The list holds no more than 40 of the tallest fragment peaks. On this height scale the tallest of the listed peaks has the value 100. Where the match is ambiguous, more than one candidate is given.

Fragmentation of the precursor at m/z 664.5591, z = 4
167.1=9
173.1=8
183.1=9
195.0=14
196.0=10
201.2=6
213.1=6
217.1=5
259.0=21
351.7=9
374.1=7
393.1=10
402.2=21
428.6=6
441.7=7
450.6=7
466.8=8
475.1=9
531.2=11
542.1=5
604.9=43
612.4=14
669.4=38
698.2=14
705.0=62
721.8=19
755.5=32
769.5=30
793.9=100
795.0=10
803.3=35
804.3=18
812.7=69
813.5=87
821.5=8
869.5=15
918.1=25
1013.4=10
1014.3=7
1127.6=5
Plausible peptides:
1) EM[+15.9949]DTARTPLSEAEFEEIMNRNR: 99%
Modifications: oxidation on M2
Precursor error: +0.3 ppm
Bonds covered: 14 of 21
From protein: Cleavage and polyadenylation specificity factor subunit 6 (Cpsf6, Q6NVF9)
Position in protein: 401-422
Species: Mus musculus
Observed mass: 2654.207 Da
Matched peaks: 803.3 = y6, 466.8 = y7 2+ +E, 531.2 = y8 2+ +E, 604.9 = y9 2+ +F, 669.4 = y10 2+ +E, 705.0 = y11 2+ +A, 769.5 = y12 2+ +E, 812.7 = y13 2+ +S, 869.5 = y14 2+ +L, 612.4 = y15 3+ +P, 698.2 = y17 3+ +RT, 721.8 = y18 3+ +A, 755.5 = y19 3+ +T, 793.9 = y20 3+ +D, 821.5 = b7, 259.0 = b2-H2O, 374.1 = b3-H2O, 475.1 = b4-H2O, 1013.4 = b9-H2O, 402.2 = y6 2+ or b7-H2O 2+, 918.1 = y15 2+ or b16-H2O 2+, 804.3 = y6 isotope, 1014.3 = b9-H2O isotope

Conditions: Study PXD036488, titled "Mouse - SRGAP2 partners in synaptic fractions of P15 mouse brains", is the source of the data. Species: Mus musculus. Digested with trypsin. Setup: Orbitrap Fusion, HCD. Fragment m/z values are accurate only to about 0.5.